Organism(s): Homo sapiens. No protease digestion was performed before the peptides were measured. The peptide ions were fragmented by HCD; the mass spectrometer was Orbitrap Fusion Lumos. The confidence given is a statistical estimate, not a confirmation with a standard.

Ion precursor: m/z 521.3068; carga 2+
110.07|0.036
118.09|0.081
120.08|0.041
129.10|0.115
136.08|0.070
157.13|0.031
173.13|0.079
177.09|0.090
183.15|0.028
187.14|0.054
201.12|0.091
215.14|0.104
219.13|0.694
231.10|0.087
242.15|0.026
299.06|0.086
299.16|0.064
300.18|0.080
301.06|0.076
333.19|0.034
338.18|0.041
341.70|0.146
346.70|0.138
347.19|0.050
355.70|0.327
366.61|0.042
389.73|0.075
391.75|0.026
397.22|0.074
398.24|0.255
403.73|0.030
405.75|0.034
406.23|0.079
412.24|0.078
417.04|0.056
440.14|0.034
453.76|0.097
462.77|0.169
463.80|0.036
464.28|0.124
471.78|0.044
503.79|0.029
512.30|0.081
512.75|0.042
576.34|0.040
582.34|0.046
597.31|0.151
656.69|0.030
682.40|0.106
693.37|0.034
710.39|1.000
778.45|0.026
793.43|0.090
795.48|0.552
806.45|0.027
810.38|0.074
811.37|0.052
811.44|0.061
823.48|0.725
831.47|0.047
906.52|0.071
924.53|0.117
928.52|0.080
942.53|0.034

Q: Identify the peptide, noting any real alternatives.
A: LPRQSQITV
Estimated probability: 0.99
Other possibilities: nothing close

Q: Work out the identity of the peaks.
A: 118.09 [y1]; 183.15 [a2]; 187.14 [int(IT-CO)]; 201.12 [y2-H2O]; 215.14 [int(IT)]; 219.13 [y2]; 242.15 [int(QI)]; 346.70 [b6-H2O++]; 347.19 [b6-NH3++]; 355.70 [b6++]; 403.73 [b7-NH3++]; 412.24 [b7++]; 453.76 [b8-H2O++]; 462.77 [b8++]; 512.30 [precursor-H2O++]; 582.34 [b5]; 597.31 [int(PRQSQ)]; 682.40 [a6]; 693.37 [b6-NH3]; 710.39 [b6]; 795.48 [a7]; 806.45 [b7-NH3]; 823.48 [b7]; 831.47 [y7]; 906.52 [b8-H2O]; 924.53 [b8]; 928.52 [y8]

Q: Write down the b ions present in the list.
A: b5, b6, b7 and b8.